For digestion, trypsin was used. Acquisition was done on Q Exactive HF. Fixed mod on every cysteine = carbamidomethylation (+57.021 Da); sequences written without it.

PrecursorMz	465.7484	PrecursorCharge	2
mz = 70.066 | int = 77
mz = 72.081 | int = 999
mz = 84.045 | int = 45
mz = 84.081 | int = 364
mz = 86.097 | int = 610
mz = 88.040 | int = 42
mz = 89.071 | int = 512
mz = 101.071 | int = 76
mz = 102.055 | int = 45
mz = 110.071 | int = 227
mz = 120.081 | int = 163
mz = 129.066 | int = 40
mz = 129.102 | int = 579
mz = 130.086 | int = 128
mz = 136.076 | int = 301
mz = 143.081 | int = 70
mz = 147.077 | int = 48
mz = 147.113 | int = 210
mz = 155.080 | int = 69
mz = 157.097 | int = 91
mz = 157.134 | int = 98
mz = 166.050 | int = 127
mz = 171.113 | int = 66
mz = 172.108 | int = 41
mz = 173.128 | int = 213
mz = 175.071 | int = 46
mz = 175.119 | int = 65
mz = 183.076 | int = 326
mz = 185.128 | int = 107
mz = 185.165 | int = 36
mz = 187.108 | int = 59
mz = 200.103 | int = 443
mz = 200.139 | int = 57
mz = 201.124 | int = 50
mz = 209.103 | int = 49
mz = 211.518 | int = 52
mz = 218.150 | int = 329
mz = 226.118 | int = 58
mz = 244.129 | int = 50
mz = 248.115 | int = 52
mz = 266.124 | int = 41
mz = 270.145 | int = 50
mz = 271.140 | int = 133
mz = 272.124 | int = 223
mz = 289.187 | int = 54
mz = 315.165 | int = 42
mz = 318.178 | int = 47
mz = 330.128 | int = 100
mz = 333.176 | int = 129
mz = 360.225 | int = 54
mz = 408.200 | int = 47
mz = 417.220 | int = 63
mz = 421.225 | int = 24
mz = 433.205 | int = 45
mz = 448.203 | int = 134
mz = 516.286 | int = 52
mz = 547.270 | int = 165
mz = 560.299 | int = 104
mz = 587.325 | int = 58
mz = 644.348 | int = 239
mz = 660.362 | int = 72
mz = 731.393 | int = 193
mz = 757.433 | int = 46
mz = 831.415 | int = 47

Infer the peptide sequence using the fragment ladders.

Precursor m/z 465.7484, charge 2+, neutral mass 929.482 Da.

y series, C-terminal end first, starting from the mass of water plus a proton (19.018):
y1 147.113: +128.095 = K
y2 218.150: +71.037 = A
y3 333.176: +115.026 = D
y4 448.203: +115.027 = D
y5 547.270: +99.067 = V
y6 660.362: +113.092 = L/I
y7 731.393: +71.031 = A
Interval from the last y ion to the full peptide (MH+): 199.10 = a gap that may be A + Q (this step gives no order)

From a start of one proton (1.007), the b ions read from the N-terminal end:
b2 200.103: +199.096 = a gap that may be A + Q (this step gives no order)
b3 271.140: +71.037 = A

Result: <gap 199.096>ALVDDAK, incomplete where a mass is shown. Mass does not tell L from I, so L stands for either.

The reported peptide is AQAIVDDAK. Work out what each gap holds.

Gap 199.096 -> AQ (199.096)
Total: 929.482 Da calculated, 929.482 Da from the precursor.

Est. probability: 0.99
Fragment matches: 72.081 [immonium V], 84.045 [immonium Q-NH3], 84.081 [immonium K-NH3], 86.097 [immonium L/I], 88.040 [immonium D], 101.071 [immonium Q], 129.102 [y1-H2O], 130.086 [y1-NH3], 147.113 [y1], 157.134 [internal-AI-CO], 172.108 [a2], 183.076 [b2-NH3], 185.128 [internal-AI], 200.103 [b2], 200.139 [y2-H2O], 201.124 [y2-NH3], 218.150 [y2], 271.140 [b3], 315.165 [y3-H2O], 330.128 [internal-VDD], 333.176 [y3], 421.225 [y8-H2O++], 448.203 [y4], 547.270 [y5], 660.362 [y6], 731.393 [y7]